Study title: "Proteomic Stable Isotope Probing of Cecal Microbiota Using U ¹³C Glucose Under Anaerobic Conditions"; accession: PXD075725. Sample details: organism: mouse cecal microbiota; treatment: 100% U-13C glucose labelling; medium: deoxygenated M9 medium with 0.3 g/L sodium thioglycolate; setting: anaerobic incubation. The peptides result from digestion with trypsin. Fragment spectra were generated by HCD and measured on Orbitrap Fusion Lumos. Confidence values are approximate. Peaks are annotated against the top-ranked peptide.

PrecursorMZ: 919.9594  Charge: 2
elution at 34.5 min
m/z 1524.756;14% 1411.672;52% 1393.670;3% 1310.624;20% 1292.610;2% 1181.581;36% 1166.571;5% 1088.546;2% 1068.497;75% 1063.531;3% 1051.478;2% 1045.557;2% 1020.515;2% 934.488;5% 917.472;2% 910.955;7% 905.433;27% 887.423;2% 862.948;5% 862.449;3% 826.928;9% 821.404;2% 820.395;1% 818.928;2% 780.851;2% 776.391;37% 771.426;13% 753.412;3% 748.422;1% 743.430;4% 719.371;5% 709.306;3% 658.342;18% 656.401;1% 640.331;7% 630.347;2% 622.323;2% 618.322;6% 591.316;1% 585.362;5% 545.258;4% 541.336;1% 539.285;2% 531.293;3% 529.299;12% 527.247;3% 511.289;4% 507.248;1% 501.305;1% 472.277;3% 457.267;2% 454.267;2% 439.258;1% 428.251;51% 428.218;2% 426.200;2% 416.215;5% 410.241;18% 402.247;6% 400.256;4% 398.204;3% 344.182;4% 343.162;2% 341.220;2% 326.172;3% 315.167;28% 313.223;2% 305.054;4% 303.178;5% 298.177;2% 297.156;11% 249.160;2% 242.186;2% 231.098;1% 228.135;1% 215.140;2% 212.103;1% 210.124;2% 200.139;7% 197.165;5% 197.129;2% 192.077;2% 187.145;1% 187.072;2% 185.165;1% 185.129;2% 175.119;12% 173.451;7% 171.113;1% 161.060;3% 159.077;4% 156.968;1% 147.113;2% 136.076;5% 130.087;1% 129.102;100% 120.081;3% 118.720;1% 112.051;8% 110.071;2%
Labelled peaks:
ion	m/z
y1+ +R	175.119
y2+ +Q	303.178
y3+ +V	402.247
y4+ +E	531.293
y5+ +S	618.322
y6+ +T	719.371
y7+ +G	776.391
y8+ +E	905.433
y9+ +Y	1068.497
y10+ +I	1181.581
y11+ +E	1310.624
y12+ +T	1411.672
y13+ +I	1524.756
y14++ +K	826.928
y15++ +A	862.449
b2+ +DA	187.072
b3+ +K	315.167
b4+ +I	428.251
b5+ +T	529.299
b6+ +E	658.342
b7+ +I	771.426
b8+ +Y	934.488
b9+ +E	1063.531
y8-H2O+	887.423
y9-NH3+	1051.478
y11-H2O+	1292.610
y12-H2O+	1393.670
b3-H2O+	297.156
b4-H2O+	410.241
b5-H2O+	511.289
b6-H2O+	640.331
b7-H2O+	753.412
a2+	159.077
a4+	400.256
a5+	501.305
a6+	630.347
a7+	743.430
parent-H2O++	910.955
internal IT-CO	187.145
internal IT-H2O	197.129
internal AK	200.139
internal IT	215.140
internal VQ	228.135
internal TE	231.098
internal KI	242.186
internal AKI	313.223
internal ITE-H2O	326.172
internal ITE	344.182
internal ITEI	457.267
internal KITE	472.277
internal TEIY	507.248
immonium Y	136.076
y15++ M+1	862.948
Ranking:
1. DAKITEIYEGTSEVQR, 99%
Mods: none | Precursor mass error: -0.8 ppm | Share of listed intensity explained: 72% | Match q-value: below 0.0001 | Measured neutral mass: 1837.904 Da | Order not fixed by the main ion series: none